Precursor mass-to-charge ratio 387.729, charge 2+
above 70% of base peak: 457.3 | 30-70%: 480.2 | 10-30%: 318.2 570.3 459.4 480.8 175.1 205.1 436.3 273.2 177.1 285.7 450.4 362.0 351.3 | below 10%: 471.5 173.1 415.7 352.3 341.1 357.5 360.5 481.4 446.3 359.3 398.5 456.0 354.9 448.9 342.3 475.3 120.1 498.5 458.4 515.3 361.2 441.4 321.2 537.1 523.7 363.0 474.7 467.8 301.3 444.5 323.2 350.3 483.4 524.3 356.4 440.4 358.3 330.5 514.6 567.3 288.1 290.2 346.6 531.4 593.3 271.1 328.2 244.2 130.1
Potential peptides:
- GFIPVNK | 0.98
Modified residues: none
Formula: C37H59N9O9
Calculated mass: 773.4436 Da
Bonds covered: 2 of 6
Observed mass: 773.443 Da
Stretches of unproven order: G1-F2, P4-K7
Fragment matches: 120.1 immonium F, 130.1 y1-NH3, 177.1 a2, 205.1 b2, 244.2 y2-NH3, 285.7 y5 2+, 290.2 a3, 318.2 b3, 457.3 y4, 458.4 y4 iso1, 570.3 y5

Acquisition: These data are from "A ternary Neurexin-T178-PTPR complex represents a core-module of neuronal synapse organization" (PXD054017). The study's record names Mus musculus and Rattus norvegicus. Cleavage enzyme: trypsin. Fragmentation by CID. Fragment m/z values are accurate only to about 0.5.